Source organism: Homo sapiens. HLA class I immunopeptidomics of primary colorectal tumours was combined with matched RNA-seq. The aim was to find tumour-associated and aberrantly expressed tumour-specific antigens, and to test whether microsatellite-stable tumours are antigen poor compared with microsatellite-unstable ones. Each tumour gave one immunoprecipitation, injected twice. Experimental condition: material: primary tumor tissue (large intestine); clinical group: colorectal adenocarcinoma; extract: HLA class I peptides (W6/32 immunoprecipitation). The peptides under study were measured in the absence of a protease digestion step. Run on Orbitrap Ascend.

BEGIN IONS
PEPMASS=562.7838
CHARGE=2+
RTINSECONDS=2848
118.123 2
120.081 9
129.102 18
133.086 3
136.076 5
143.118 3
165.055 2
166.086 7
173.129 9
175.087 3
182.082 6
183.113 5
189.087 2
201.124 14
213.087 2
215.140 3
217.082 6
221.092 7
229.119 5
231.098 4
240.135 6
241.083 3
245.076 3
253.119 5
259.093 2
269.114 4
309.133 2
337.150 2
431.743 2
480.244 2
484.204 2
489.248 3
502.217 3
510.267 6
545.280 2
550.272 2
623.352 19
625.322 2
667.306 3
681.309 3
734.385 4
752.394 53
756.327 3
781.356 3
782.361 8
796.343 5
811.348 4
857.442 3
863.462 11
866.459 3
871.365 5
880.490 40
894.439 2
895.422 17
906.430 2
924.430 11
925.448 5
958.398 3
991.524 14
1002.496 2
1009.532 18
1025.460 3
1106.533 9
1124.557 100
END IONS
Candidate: DEKELRTSF
ID confidence: confident
Runners-up: none in contention
PTMs: none
Calculated monoisotopic mass: 1123.5510 Da
Error: +1.9 ppm
Explained intensity: 59%
Backbone bonds with an ion: 7 of 8
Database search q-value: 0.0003
From protein: DNA-(apurinic or apyrimidinic site) endonuclease 2 (APEX2, Q9UBZ4)
Organism: Homo sapiens
Peak identities: immonium F = 120.081, y1 = 166.086, a2 = 217.082, b2 = 245.076, y2 = 253.119, y7-H2O^2 = 431.743, b8^2 = 480.244, b4-H2O = 484.204, b4 = 502.217, y4 = 510.267, y5 = 623.352, y6-H2O = 734.385, y6 = 752.394, y7-NH3 = 863.462, y7 = 880.490, y8-H2O = 991.524, y8 = 1009.532, p = 1124.557